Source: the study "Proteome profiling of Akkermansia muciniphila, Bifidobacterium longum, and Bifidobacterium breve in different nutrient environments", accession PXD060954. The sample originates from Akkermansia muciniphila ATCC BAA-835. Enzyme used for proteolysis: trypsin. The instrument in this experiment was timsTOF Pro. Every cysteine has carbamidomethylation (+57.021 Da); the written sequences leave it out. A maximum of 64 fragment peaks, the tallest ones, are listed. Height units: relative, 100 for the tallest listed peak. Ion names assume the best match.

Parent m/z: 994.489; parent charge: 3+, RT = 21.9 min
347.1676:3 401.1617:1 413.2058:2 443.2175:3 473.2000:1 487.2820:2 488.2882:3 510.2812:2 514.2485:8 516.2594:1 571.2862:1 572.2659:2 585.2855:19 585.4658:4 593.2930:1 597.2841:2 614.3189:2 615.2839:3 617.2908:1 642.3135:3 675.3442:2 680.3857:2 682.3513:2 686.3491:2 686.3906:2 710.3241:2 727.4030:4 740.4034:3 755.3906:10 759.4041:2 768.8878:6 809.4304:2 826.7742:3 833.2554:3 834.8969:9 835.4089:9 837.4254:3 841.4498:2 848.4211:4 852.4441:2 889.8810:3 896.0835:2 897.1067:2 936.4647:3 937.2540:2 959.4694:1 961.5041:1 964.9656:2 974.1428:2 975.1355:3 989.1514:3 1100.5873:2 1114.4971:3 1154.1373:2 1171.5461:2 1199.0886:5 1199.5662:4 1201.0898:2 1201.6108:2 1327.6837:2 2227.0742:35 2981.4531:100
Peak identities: 834.8969 y15++, 964.9656 y17++ +FI, 2227.0742 y20+ +PNS, 1199.0886 y22++ +GL, 443.2175 b4+, 514.2485 b5+ +A, 585.2855 b6+ +A, 642.3135 b7+ +G, 755.3906 b8+ +L, 852.4441 b9+ +P, 2981.4531 precursor+, 615.2839 internal-PGQFAN
Candidate: AEELAAGLPNSFIPGQFANPSNPEAHFR, 90%
Formula: C134H197N37O41; Theoretical neutral mass: 2980.4468 Da; Explained intensity: 61%; Protein: Cysteine synthase (Amuc_2014, B2UP53); Position in protein: 131-158; Protein's organism: Akkermansia muciniphila; Precursor neutral mass: 2980.445 Da; Order not shown by the fragments: A1-L4, N10-S11, F12-I13, P14-R28